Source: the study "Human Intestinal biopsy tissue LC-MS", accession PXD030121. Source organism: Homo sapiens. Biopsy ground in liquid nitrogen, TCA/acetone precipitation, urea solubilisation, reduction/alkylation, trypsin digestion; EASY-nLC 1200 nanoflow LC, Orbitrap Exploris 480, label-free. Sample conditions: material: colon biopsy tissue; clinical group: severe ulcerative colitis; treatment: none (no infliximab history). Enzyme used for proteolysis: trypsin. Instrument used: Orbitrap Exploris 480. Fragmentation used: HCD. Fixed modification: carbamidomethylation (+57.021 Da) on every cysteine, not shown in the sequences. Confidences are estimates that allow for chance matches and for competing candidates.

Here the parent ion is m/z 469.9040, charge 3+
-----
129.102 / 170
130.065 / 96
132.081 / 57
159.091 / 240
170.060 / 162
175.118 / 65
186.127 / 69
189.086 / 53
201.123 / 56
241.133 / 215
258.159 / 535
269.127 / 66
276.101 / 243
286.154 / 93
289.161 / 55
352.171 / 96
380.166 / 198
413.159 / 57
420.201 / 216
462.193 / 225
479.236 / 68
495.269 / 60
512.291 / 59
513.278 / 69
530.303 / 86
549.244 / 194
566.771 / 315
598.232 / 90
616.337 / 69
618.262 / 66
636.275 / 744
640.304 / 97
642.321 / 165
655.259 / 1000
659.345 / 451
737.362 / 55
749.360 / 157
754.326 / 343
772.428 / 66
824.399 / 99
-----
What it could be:
- RTK[Carbamyl]TEISEMNR (prob. 0.80)
- [Carbamyl]-RTKTEISEMNR (prob. 0.10)
The doubt is over which residue is modified.
Neutral mass: 1406.690 Da
Ion assignments for the leading candidate: 175.118 y(1), 201.123 int IS, 289.161 y(2), 420.201 y(3), 512.291 b(4)-H2O, 513.278 b(4)-NH3, 530.303 b(4), 549.244 y(4), 566.771 y(9)-H2O++, 618.262 y(5)-H2O, 636.275 y(5), 642.321 b(5)-NH3, 659.345 b(5), 749.360 y(6), 772.428 b(6)